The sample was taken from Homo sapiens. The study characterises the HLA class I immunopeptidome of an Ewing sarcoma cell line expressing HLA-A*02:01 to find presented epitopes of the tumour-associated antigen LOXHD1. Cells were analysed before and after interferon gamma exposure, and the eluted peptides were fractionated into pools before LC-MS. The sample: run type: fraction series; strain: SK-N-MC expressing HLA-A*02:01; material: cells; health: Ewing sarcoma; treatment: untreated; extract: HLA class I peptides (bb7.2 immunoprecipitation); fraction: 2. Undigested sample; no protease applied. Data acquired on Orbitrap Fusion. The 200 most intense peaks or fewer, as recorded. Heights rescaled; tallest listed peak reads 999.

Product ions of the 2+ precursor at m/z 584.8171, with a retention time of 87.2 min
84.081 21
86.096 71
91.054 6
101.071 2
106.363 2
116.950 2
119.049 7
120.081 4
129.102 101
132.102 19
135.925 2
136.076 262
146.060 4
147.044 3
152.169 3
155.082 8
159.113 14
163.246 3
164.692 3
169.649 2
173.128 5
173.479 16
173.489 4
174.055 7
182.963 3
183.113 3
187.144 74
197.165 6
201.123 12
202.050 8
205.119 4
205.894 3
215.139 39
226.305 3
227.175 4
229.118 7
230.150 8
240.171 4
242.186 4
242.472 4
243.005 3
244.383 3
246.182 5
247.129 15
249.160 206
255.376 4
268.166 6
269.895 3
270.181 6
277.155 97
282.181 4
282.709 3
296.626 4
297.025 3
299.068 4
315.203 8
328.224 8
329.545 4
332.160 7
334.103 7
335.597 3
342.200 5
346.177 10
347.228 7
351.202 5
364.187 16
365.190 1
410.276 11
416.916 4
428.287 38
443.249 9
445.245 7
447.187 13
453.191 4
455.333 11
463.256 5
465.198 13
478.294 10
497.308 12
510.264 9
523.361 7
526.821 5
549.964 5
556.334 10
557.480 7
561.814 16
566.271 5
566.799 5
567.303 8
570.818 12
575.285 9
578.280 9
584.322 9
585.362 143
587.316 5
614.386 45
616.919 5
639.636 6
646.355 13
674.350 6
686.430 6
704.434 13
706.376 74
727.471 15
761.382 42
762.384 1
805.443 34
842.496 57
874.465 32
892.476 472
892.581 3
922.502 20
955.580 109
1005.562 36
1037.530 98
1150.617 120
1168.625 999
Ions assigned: 84.081 -> immonium K-NH3; 86.096 -> immonium L/I; 132.102 -> y1; 136.076 -> immonium Y; 173.128 -> int(LS-CO); 183.113 -> int(LS-H2O); 201.123 -> int(LS); 229.118 -> int(DI); 249.160 -> a2; 277.155 -> b2; 315.203 -> int(SVK); 332.160 -> y3-H2O; 346.177 -> b3-H2O; 364.187 -> b3; 365.190 -> b3 iso1; 428.287 -> int(LSVK); 445.245 -> b4-H2O; 447.187 -> int(DISM); 463.256 -> b4; 510.264 -> b9-H2O++; 578.280 -> y5; 706.376 -> b6; 805.443 -> y7; 874.465 -> y8-H2O; 892.476 -> y8; 1005.562 -> y9; 1037.530 -> b9; 1168.625 -> precursor
Match: YLSVKDISML (confidence 0.99)
Mods: none
Molecular formula: C53H89N11O16S
Precursor error: -1.1 ppm
Cleavages seen: 7 of 9
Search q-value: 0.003
Order not fixed by the main ion series: I7-M9
Probable second peptide in the scan: TLIDLPGITKV [z=2] - 215.139 -> b2; 246.182 -> y2; 328.224 -> b3; 347.228 -> y3; 443.249 -> b4; 556.334 -> b5; 614.386 -> y6; 727.471 -> y7; 842.496 -> y8; 955.580 -> y9